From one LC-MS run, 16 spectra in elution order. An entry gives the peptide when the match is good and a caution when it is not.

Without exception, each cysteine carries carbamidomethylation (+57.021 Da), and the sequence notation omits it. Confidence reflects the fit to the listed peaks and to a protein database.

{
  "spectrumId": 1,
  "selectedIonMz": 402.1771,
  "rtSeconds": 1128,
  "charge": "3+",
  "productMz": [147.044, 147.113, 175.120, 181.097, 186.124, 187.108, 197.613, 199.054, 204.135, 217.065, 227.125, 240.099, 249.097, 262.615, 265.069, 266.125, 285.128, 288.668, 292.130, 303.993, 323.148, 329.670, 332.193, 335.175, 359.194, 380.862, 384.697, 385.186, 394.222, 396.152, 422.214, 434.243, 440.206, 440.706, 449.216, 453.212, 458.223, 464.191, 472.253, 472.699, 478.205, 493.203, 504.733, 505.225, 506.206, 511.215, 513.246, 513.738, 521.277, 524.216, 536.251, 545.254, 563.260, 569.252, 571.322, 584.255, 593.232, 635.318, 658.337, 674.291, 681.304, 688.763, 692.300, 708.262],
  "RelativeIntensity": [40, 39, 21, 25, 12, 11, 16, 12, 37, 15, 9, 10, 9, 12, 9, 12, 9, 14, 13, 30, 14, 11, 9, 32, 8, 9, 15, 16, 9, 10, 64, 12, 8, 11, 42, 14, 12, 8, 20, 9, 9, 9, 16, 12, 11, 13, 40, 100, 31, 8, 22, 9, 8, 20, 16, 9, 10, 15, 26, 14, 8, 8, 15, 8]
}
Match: DHRDPMYDR [90%]
Matched peaks: 175.12: y1 | 262.62: b4(2+) | 453.21: y3 | 506.21: b4-H2O | 524.22: b4 | 536.25: y8-H2O(2+) | 545.25: y8(2+) | 584.26: y4 | 681.30: y5

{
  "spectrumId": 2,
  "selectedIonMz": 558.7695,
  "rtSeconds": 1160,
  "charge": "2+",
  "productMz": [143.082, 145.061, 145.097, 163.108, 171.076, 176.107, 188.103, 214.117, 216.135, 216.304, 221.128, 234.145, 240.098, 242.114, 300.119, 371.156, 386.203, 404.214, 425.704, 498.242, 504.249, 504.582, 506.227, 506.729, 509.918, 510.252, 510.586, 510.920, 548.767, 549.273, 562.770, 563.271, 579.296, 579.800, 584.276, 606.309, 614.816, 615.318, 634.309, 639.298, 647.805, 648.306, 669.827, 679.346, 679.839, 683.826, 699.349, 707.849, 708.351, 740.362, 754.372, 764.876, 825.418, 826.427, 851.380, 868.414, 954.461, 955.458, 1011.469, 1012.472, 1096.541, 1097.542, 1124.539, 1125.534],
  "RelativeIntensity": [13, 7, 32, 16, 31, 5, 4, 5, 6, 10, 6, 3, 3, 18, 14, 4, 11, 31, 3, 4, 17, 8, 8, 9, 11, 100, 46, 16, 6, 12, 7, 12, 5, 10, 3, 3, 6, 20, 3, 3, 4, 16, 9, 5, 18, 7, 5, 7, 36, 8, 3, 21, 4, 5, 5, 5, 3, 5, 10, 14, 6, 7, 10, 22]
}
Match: FTQYQNTSK [90%]
Matched peaks: 216.14: y2-H2O | 221.13: a2 | 234.15: y2 | 425.70: y7-H2O(2+) | 740.36: y6 | 851.38: y7-NH3 | 868.41: y7

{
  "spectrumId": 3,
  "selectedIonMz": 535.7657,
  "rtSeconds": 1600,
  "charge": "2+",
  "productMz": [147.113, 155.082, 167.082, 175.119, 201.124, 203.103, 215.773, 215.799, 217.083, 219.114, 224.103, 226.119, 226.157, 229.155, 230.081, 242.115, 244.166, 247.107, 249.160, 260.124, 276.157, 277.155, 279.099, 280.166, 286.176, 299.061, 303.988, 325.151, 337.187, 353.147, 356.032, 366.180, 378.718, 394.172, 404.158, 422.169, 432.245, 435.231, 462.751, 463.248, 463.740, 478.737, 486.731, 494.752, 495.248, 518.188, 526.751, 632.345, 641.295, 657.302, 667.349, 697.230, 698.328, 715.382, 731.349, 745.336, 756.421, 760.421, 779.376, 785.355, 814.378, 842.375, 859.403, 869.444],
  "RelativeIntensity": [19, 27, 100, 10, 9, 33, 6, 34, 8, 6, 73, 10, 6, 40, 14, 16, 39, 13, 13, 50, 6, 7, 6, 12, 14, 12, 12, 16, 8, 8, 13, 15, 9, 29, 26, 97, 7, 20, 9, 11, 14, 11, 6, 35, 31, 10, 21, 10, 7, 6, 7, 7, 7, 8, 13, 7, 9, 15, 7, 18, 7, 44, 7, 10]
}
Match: SGGPSRDQGPL [99%]
Matched peaks: 229.16: y2 | 286.18: y3 | 435.23: y8(2+) | 463.74: y9(2+) | 657.30: b7 | 667.35: y6-H2O | 785.36: b8 | 814.38: a9 | 842.38: b9 | 869.44: y8

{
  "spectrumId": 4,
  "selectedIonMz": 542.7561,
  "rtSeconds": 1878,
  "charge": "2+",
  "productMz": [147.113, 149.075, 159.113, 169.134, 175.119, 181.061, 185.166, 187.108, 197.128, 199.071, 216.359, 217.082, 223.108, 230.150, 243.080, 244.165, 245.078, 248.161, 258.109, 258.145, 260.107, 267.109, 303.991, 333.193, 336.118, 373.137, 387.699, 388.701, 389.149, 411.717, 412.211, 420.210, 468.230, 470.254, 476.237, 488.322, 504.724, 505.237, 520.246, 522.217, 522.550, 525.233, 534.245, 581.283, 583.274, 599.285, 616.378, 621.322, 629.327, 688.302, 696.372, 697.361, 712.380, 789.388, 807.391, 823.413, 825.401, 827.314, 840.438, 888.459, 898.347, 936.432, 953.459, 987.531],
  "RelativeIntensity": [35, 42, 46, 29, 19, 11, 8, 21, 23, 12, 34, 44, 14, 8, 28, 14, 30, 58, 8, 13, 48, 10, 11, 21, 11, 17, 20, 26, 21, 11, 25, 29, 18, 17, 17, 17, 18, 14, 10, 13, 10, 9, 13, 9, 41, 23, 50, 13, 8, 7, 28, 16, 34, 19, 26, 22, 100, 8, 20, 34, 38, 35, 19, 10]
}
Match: DEQIEHWK [95%]
Matched peaks: 147.11: y1 | 217.08: a2 | 245.08: b2 | 333.19: y2 | 373.14: b3 | 411.72: y6-H2O(2+) | 412.21: y6-NH3(2+) | 470.25: y3 | 476.24: y7-H2O(2+) | 534.25: parent-NH3(2+) | 581.28: y4-H2O | 712.38: y5 | 823.41: y6-NH3 | 840.44: y6
Probable co-eluting peptide: MQELYGDTK (2+), giving 248.16: y2 | 260.11: b2 | 389.15: b3 | 420.21: y4 | 583.27: y5 | 825.40: y7 | 953.46: y8

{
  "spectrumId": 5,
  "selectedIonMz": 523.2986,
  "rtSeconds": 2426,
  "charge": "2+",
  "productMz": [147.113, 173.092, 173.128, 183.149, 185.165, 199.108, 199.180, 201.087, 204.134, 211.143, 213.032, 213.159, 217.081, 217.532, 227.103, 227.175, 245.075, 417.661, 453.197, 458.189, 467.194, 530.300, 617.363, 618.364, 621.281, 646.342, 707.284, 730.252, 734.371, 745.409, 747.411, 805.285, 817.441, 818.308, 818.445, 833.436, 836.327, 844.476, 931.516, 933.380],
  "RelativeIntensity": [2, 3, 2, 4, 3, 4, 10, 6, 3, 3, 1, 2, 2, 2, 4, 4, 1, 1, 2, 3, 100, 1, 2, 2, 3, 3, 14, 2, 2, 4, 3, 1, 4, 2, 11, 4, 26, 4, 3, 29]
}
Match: IVVLGDGTSGK [90%]
Matched peaks: 147.11: y1 | 185.17: a2 | 204.13: y2 | 213.16: b2 | 621.28: y7 | 734.37: y8 | 833.44: y9

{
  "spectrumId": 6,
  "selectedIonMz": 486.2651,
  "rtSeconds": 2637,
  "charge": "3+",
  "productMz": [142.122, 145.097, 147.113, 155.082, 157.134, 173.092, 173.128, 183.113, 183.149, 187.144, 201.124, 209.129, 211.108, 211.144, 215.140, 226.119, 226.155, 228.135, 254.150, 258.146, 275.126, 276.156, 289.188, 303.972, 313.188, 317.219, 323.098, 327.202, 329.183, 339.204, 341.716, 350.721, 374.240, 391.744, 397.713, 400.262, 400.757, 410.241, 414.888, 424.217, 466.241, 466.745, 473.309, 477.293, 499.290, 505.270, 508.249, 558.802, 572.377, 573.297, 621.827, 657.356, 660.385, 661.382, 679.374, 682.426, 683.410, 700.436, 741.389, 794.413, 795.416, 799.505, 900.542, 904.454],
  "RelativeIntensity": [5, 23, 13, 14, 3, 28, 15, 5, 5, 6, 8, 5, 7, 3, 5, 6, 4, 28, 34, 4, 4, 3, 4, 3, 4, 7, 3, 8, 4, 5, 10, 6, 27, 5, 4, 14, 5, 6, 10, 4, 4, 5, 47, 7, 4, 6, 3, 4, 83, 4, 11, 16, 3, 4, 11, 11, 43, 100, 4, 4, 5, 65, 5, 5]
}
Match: LTPLQYHVTQEK [90%]
Matched peaks: 147.11: y1 | 187.14: a2 | 215.14: b2 | 258.15: y2-H2O | 276.16: y2 | 414.89: y10(3+) | 508.25: y8-NH3(2+) | 573.30: y9(2+) | 621.83: y10(2+) | 741.39: y6 | 904.45: y7
Probable co-eluting peptide: ATVQVVGGLK (2+), giving 173.09: b2 | 317.22: y3 | 374.24: y4 | 473.31: y5 | 499.29: b5 | 572.38: y6 | 700.44: y7 | 799.51: y8

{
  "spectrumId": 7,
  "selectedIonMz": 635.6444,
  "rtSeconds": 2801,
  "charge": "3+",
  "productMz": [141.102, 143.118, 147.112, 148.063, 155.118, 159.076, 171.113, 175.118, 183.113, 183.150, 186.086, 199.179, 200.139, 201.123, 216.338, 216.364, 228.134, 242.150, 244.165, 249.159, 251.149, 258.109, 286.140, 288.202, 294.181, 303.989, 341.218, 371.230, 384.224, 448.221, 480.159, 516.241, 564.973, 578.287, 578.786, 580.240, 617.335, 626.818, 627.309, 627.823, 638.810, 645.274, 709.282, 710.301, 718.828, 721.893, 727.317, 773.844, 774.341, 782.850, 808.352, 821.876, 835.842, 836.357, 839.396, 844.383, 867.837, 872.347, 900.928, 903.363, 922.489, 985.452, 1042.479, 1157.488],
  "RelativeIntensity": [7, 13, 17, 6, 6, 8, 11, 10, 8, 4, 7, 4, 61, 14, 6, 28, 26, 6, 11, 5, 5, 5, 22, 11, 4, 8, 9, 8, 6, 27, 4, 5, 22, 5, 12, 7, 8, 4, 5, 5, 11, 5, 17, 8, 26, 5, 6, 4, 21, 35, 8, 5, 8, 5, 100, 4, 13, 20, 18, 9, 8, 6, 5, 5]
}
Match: NILQCTSEEERQEIR [90%]
Matched peaks: 175.12: y1 | 200.14: a2 | 228.13: b2 | 242.15: internal-LQ | 258.11: internal-QE | 288.20: y2 | 341.22: b3 | 638.81: y10(2+) | 718.83: y11(2+) | 773.84: y12-H2O(2+) | 774.34: y12-NH3(2+) | 782.85: y12(2+) | 839.40: y13(2+)

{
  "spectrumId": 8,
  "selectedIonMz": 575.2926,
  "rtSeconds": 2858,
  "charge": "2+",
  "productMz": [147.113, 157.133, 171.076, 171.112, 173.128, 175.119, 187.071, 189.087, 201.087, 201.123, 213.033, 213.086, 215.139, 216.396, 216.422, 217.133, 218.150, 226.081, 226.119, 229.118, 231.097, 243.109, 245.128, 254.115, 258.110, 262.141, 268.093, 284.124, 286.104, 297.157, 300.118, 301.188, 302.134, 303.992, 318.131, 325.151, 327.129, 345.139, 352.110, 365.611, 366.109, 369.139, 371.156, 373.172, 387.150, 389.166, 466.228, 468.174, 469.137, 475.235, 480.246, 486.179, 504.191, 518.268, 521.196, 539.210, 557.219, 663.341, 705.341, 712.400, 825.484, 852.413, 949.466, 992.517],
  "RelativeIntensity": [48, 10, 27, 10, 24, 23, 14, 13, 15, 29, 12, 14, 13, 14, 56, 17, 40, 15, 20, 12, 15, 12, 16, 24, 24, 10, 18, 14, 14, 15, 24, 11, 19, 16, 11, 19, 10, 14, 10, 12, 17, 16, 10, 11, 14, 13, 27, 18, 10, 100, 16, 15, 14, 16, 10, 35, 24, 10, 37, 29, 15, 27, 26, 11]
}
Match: LSPFTENVDK [95%]
Matched peaks: 147.11: y1 | 173.13: a2 | 201.12: b2 | 262.14: y2 | 327.13: internal-TEN-H2O | 345.14: internal-TEN | 466.23: y8-H2O(2+) | 475.24: y8(2+) | 705.34: y6 | 852.41: y7 | 949.47: y8

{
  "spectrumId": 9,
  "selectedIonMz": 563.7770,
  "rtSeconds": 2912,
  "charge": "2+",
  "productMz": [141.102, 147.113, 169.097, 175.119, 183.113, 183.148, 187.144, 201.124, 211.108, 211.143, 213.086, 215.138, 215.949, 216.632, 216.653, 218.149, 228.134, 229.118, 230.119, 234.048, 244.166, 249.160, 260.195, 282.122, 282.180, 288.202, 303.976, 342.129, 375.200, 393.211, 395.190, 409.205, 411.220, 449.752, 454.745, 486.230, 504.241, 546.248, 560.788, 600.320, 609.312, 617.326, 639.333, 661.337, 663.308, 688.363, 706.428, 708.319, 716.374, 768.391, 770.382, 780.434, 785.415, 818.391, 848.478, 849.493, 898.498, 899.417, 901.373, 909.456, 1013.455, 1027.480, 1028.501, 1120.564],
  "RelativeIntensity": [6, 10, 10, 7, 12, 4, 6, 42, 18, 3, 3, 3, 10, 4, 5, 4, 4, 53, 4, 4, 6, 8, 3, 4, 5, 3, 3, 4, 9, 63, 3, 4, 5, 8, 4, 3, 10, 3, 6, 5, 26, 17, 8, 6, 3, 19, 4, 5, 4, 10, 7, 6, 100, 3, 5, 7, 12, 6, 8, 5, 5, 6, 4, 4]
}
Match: LNEMSYELK [90%]
Matched peaks: 147.11: y1 | 211.11: b2-NH3 | 228.13: b2 | 260.20: y2 | 639.33: y5 | 770.38: y6 | 899.42: y7 | 1013.46: y8

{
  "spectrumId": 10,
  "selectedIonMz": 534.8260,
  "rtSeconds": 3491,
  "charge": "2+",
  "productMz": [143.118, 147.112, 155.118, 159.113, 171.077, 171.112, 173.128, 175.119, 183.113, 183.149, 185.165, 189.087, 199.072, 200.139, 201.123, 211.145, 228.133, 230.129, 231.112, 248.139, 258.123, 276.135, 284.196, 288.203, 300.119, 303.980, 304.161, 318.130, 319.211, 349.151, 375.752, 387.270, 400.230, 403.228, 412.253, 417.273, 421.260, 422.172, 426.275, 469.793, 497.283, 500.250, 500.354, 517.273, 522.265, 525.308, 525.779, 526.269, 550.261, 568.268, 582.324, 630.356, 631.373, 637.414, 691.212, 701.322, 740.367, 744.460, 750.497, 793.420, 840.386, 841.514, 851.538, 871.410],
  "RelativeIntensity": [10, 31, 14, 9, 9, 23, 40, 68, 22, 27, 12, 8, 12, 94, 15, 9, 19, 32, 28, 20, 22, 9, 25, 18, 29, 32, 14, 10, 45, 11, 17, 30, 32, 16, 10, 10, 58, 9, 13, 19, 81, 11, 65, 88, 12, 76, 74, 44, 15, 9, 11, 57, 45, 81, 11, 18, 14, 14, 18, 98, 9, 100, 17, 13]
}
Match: NLPLTQAALK [90%]
Matched peaks: 147.11: y1 | 200.14: a2 | 228.13: b2 | 412.25: y8-H2O(2+) | 421.26: y8(2+) | 631.37: y6 | 744.46: y7 | 841.51: y8
Probable co-eluting peptide: QFYINVER (2+), giving 175.12: y1 | 276.14: b2 | 304.16: y2 | 403.23: y3 | 517.27: y4 | 630.36: y5 | 793.42: y6

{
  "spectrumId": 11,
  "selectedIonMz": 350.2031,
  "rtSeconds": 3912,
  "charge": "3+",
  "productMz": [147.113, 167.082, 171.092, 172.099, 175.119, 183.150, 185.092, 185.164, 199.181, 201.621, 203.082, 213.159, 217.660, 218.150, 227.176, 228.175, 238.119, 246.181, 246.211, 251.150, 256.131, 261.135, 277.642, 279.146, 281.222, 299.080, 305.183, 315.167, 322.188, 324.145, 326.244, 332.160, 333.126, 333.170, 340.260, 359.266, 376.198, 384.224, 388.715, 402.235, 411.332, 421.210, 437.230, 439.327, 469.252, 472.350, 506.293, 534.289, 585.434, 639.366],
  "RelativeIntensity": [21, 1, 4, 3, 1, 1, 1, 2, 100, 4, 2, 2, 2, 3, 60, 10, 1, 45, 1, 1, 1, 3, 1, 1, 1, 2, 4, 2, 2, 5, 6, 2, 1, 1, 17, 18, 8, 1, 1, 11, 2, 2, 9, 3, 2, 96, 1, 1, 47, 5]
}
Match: WHIPIPSAK [90%]
Matched peaks: 147.11: y1 | 201.62: y4(2+) | 218.15: y2 | 305.18: y3 | 324.15: b2 | 384.22: y4-H2O | 402.24: y4 | 437.23: b3 | 534.29: b4

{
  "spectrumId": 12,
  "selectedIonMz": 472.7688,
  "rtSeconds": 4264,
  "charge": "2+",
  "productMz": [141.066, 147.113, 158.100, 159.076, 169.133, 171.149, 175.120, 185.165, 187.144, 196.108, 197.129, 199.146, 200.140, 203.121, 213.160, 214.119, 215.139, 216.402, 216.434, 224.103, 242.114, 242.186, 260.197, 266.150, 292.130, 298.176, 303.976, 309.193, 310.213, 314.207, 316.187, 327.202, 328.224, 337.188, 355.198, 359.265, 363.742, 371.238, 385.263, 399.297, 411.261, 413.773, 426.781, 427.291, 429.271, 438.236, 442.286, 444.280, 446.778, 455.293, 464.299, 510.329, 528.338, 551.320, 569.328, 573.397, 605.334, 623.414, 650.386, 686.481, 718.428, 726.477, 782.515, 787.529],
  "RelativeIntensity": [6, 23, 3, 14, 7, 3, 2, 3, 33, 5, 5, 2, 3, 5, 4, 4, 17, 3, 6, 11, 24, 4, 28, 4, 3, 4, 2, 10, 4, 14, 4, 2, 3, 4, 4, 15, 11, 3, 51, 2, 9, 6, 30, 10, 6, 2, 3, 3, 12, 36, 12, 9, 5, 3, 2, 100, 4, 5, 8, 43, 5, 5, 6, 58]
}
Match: VLEIDDIK [75%] / VLELDDLK [15%]
Matched peaks under the best match: 147.11: y1 | 185.17: a2 | 213.16: b2 | 242.19: y2-H2O | 260.20: y2 | 314.21: a3 | 427.29: a4 | 455.29: b4
Probable co-eluting peptide: GTTITLVLK (2+), giving 159.08: b2 | 359.27: y3 | 573.40: y5 | 686.48: y6 | 787.53: y7

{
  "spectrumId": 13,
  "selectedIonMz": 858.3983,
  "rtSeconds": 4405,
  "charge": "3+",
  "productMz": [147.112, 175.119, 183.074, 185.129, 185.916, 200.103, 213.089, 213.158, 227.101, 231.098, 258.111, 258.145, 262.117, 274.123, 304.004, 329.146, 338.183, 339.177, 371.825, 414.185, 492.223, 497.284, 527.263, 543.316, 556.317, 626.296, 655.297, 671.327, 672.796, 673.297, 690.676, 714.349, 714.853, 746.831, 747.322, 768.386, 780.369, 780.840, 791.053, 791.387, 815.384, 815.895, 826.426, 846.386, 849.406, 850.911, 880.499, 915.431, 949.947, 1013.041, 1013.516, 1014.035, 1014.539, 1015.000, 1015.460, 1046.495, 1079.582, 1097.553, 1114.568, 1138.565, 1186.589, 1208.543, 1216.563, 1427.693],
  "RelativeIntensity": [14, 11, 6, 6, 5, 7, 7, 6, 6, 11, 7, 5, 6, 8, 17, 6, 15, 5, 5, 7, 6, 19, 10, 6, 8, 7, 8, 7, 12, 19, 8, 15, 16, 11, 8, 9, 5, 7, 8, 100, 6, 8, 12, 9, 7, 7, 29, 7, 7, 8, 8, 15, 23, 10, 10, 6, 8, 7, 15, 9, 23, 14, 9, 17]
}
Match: AALCEAQEAAMPEIQEQIHDYR [90%]
Matched peaks: 175.12: y1 | 338.18: y2 | 714.35: y11(2+) | 714.85: y11(2+) 13C | 815.38: y13(2+) | 850.91: y14(2+) | 915.43: y15(2+) | 1015.46: b10 | 1427.69: y11

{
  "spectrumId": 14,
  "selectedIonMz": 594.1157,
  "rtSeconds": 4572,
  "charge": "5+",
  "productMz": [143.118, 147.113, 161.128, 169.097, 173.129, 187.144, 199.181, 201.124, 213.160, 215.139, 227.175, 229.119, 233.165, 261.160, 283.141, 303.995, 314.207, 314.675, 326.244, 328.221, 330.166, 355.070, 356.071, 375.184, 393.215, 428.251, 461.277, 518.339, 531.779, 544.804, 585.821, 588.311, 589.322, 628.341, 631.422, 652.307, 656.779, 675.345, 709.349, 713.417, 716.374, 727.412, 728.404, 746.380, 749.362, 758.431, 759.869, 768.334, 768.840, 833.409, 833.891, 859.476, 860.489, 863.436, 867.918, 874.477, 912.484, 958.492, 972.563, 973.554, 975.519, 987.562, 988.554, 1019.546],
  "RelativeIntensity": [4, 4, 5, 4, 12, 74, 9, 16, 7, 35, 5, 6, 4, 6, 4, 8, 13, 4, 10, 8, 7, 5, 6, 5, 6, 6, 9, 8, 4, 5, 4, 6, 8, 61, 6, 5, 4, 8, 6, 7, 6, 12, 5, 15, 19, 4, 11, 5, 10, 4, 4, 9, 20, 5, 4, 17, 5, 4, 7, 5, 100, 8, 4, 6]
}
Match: ASLHGGEPATIVRQDLGSPEGIALDHLGR [60%]
Matched peaks: 375.18: b8(2+) | 393.22: y11(3+) | 589.32: y11(2+) | 652.31: b7 | 749.36: b8 | 912.48: b27(3+)
Probable co-eluting peptide: SILFVPTSAPR (2+), giving 201.12: b2 | 314.21: b3 | 461.28: b4 | 628.34: y6 | 727.41: y7 | 874.48: y8 | 987.56: y9

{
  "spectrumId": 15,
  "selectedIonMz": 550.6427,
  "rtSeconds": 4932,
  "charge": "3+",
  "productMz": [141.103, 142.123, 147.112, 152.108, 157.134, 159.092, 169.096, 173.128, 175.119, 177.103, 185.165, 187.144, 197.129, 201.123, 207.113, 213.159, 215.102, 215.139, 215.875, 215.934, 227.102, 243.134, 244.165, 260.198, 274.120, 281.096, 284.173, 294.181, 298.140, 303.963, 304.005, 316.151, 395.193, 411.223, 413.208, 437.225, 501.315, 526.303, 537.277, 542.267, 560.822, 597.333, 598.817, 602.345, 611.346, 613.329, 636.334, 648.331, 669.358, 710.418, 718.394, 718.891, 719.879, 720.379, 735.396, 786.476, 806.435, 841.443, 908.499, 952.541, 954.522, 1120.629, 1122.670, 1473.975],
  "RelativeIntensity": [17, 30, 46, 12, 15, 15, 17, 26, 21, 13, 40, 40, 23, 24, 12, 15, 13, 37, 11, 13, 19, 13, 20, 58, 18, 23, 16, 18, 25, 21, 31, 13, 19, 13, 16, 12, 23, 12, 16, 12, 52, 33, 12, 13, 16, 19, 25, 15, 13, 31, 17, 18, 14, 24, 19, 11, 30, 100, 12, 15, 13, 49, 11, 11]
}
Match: LTVDTPAEILALEHK [99%]
Matched peaks: 147.11: y1 | 187.14: a2 | 197.13: b2-H2O | 207.11: y3(2+) | 215.14: b2 | 284.17: y2 | 298.14: internal-PAE | 316.15: internal-TVD | 411.22: b4-H2O | 413.21: y3 | 526.30: y4 | 560.82: y10(2+) | 597.33: y5 | 602.35: y11-H2O(2+) | 611.35: y11(2+) | 710.42: y6 | 718.39: y13(2+) | 718.89: y13(2+) 13C | 952.54: y8 | 1120.63: y10

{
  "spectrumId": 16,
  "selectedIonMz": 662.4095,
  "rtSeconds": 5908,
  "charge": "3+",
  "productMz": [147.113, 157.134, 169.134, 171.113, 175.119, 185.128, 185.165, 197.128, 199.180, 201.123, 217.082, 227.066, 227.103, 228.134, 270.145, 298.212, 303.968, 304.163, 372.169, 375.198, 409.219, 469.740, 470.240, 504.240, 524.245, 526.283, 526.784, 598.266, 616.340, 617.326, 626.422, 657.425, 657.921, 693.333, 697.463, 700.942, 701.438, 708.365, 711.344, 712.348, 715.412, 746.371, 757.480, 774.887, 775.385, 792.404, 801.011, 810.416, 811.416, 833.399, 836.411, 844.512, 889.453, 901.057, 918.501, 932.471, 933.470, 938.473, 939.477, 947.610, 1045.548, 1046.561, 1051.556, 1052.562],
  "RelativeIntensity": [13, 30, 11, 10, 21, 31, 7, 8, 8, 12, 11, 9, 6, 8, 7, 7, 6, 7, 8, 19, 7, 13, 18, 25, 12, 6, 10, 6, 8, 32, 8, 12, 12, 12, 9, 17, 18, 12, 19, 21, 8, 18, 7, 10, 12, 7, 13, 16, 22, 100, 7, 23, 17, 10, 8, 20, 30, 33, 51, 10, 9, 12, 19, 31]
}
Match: ALLSSLSGPVLLHAPVVAIK [90%]
Matched peaks: 147.11: y1 | 157.13: a2 | 185.13: b2 | 298.21: b3 | 626.42: y6 | 657.43: y13(2+) | 657.92: y13(2+) 13C | 697.46: y7 | 700.94: y14(2+) | 701.44: y14(2+) 13C | 757.48: y15(2+) | 844.51: y17(2+) | 901.06: y18(2+) | 947.61: y9
Probable co-eluting peptide: FSHPEIVQLVSELEAER (3+), giving 175.12: y1 | 304.16: y2 | 372.17: b3 | 375.20: y3 | 504.24: y4 | 598.27: b5 | 617.33: y5 | 711.34: b6 | 746.37: y6 | 810.42: b7 | 833.40: y7 | 932.47: y8 | 938.47: b8 | 1051.56: b9

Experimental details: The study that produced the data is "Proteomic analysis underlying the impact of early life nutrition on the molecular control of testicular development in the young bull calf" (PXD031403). Source species: Bos taurus. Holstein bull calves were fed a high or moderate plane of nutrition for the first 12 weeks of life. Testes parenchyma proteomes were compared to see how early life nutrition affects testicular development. Sample details: material: testes parenchyma. Cleaved with trypsin. Recorded with HCD fragmentation (instrument: Q Exactive).